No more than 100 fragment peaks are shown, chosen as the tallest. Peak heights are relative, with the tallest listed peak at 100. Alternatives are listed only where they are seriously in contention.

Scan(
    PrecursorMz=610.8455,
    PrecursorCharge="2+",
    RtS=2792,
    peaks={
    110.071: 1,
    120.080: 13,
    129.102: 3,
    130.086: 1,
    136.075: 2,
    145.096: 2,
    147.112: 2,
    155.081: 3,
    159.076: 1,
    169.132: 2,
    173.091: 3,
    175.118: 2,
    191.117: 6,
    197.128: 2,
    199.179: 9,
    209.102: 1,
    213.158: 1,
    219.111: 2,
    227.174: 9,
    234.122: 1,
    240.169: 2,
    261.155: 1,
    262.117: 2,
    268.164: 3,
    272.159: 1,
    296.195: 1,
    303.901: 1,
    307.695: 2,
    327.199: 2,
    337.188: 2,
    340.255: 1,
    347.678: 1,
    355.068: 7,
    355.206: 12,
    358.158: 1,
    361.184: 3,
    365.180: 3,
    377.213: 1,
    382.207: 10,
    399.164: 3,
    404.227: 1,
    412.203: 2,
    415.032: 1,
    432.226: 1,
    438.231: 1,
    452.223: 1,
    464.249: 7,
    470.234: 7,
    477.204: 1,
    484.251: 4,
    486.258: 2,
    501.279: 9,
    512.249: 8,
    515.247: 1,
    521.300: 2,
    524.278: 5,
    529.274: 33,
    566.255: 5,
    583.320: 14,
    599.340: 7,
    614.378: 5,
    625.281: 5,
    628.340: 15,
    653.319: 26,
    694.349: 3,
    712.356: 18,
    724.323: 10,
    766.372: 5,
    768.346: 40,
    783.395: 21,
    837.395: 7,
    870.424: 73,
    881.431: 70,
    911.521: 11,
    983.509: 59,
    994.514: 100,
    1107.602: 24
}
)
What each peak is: y1+ (175.118) | y3+ (377.213) | y4+ (524.278) | y5+ (653.319) | y6+ (768.346) | y7+ (881.431) | y8+ (994.514) | y9+ (1107.602) | b2+ (227.174) | b3+ (340.255) | a2+ (199.179) | int LDE (358.158) | imm. F (120.080)
Likeliest peptide: ILILDEFTTR, probability 0.99
Modifications: none | Chemical formula: C56H93N13O17 | Theoretical neutral mass: 1219.6812 Da | Intensity explained: 41% | Cleavages seen: 8 of 9 | Protein: Uncharacterized protein (PPAR00522_LOCUS1545, A0A7S0UQ57) | Protein positions: 30-39 | Order not fixed by the main ion series: none

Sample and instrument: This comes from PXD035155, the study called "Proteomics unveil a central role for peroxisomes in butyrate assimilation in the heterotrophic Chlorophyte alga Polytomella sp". Sample: Polytomella sp. SAG 198.80. The sample: strain: SAG 198.80; material: cells; medium: HAP medium with acetate (1 gC/L); time: exponential growth phase. Enzyme used for proteolysis: trypsin. Spectrometer: Q Exactive HF.